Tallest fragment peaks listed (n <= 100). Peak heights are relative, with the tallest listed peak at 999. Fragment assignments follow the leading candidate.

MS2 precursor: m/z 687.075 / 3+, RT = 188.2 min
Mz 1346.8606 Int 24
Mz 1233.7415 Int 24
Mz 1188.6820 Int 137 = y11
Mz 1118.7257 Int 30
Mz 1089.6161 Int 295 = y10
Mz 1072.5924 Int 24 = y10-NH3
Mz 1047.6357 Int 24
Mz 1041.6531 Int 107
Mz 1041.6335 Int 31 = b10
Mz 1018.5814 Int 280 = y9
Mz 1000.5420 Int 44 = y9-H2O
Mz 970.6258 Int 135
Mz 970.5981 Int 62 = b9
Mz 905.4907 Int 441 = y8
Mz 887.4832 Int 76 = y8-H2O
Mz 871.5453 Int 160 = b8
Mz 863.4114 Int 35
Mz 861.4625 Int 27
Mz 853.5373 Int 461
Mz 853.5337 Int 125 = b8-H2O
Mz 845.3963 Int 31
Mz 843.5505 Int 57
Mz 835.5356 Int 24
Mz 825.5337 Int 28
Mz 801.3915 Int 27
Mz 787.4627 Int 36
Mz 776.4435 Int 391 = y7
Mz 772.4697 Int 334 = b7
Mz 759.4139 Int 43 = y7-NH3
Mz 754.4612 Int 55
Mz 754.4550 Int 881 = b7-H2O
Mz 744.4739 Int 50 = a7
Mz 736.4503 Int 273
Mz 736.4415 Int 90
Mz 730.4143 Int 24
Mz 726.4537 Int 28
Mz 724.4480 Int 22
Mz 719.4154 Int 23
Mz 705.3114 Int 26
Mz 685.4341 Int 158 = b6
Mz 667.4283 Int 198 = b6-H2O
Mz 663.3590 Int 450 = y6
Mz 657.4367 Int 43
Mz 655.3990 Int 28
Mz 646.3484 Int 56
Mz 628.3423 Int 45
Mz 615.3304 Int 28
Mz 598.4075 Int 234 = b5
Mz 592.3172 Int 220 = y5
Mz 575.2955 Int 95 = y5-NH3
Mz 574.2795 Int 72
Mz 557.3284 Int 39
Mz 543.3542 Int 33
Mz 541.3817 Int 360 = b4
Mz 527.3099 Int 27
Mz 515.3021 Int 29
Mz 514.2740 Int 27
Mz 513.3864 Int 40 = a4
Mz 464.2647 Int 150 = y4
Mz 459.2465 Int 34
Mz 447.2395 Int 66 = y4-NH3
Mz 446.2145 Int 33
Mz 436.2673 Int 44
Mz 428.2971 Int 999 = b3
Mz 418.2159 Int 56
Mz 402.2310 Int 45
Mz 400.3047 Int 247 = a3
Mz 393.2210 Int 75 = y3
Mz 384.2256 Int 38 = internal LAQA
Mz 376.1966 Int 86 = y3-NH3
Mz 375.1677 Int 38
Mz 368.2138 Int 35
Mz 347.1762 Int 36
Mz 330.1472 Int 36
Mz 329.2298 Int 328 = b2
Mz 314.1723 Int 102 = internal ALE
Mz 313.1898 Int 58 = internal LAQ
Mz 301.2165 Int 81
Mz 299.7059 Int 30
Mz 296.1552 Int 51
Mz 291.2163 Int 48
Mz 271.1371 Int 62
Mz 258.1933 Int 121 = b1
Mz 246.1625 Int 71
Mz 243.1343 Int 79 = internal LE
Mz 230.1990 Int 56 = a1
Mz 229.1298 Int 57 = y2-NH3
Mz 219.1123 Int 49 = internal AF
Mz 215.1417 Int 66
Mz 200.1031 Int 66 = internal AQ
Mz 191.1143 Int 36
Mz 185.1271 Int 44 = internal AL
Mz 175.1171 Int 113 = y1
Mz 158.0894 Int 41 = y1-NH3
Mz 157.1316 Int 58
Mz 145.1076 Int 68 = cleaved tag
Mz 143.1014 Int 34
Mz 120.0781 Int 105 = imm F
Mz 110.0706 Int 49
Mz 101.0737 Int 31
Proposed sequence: [iTRAQ4plex]-LAVIGSSVVALELAQAFAR (0.99)
Theoretical neutral mass: 2058.1959 Da
Share of listed intensity explained: 73%
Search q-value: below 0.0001
Taxon: Acidithiobacillus ferrooxidans
Measured neutral mass: 2058.203 Da
Order taken from the database: F17-A18

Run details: This sample is of Acidithiobacillus ferrooxidans ATCC 53993 origin. The sample: strain: ATCC 53993; material: cells; itraq mix: control (114), adapted to 100 mM CdSO4 (115), 60 min shock in 75 mM CdSO4 (116). Peptides were produced with trypsin as the protease. Instrument | TripleTOF 5600.